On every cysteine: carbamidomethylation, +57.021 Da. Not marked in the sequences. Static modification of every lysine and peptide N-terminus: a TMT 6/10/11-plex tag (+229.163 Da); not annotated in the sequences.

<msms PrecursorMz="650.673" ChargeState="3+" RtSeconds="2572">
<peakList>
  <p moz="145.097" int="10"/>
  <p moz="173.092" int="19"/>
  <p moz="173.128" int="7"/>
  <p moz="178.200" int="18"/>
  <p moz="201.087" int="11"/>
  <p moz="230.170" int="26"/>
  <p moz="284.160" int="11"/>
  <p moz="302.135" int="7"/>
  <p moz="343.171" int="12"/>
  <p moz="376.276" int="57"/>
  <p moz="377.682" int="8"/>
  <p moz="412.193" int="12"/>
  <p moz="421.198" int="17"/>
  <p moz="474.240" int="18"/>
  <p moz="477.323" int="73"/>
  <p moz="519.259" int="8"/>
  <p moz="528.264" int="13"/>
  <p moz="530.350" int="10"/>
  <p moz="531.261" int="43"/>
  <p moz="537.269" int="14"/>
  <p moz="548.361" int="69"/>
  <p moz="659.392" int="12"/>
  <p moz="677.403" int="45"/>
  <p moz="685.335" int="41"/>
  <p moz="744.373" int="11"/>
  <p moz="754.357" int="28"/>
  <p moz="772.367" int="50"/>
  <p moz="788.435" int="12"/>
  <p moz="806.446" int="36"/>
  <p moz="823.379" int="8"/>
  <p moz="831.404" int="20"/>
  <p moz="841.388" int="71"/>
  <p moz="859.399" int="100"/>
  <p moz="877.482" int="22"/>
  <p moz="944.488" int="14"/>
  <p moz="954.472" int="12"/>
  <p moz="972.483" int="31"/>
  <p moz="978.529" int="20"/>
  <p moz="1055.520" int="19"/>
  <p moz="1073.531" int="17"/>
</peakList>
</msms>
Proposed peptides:
1) DEGPGSSITAEEATK	99%
Molecular formula: C76[13C]8H138N18[15N]2O32
Theoretical neutral mass: 1948.9995 Da
Bond coverage: 12 of 14
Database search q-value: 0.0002
From protein: X-ray repair cross-complementing protein 5 (Xrcc5, P27641)
Position in protein: 690-704
Taxon: Mus musculus
Precursor neutral mass: 1948.997 Da
Ion assignments:
859.40	b7
477.32	y2
841.39	b7-H2O
548.36	y3
376.28	y1
772.37	b6
677.40	y4
531.26	b3
685.34	b5
806.45	y5
972.48	b8
754.36	b6-H2O
230.17	cleaved tag
877.48	y6
831.40	a7
978.53	y7
173.09	TA internal
1055.52	b9-H2O
474.24	b2
1073.53	b9
944.49	a8
788.44	y5-H2O
954.47	b8-H2O
659.39	y4-H2O
744.37	a6
201.09	AE internal
530.35	y3-H2O
145.10	TA-CO internal
302.14	TAE internal

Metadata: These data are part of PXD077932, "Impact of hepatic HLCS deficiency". Species sampled: Mus musculus. Experimental condition: run type: fraction series; material: liver; genotype: Hlcs floxed; time: 24 h fasted; tmt mix: eGFP-injected control and iCre-injected Hlcs liver knockout; fraction: 6. Enzyme used for proteolysis: trypsin. Which instrument and fragmentation? Orbitrap Fusion Lumos and HCD.